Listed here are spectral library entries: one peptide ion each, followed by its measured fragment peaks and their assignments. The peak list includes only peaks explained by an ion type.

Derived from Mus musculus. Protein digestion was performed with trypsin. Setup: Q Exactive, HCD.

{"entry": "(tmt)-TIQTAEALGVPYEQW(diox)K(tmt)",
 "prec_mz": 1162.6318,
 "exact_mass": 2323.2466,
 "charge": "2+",
 "MZ": [136.076, 230.170, 233.129, 242.150, 261.123, 303.223, 331.217, 376.275, 416.307, 426.291, 444.302, 544.365, 572.360, 577.318, 594.346, 645.413, 655.397, 673.408, 705.378, 716.449, 722.401, 726.434, 744.446, 833.433, 845.491, 851.443, 873.487, 944.522, 1014.509, 1015.514, 1057.612, 1111.561, 1114.633, 1185.699, 1210.629, 1211.634, 1213.696, 1267.651, 1380.737],
 "intensity": [16, 999, 63, 15, 23, 130, 606, 176, 129, 56, 295, 61, 399, 195, 130, 49, 57, 240, 17, 56, 131, 53, 149, 21, 64, 73, 362, 271, 15, 16, 94, 357, 161, 21, 16, 22, 61, 72, 17],
 "annotation": ["immonium Y", "cleaved tag", "internal-PY-CO", "internal-IQ", "internal-PY", "a1", "b1", "y1", "a2", "b2-H2O", "b2", "a3", "b3", "y2-NH3", "y2", "a4", "b4-H2O", "b4", "y3-NH3", "a5", "y3", "b5-H2O", "b5", "y4-H2O", "a6", "y4", "b6", "b7", "y5", "y5 iso1", "b8", "y6", "b9", "a10", "y7", "y7 iso1", "b10", "y8", "y9"]}
Estimated probability: 0.90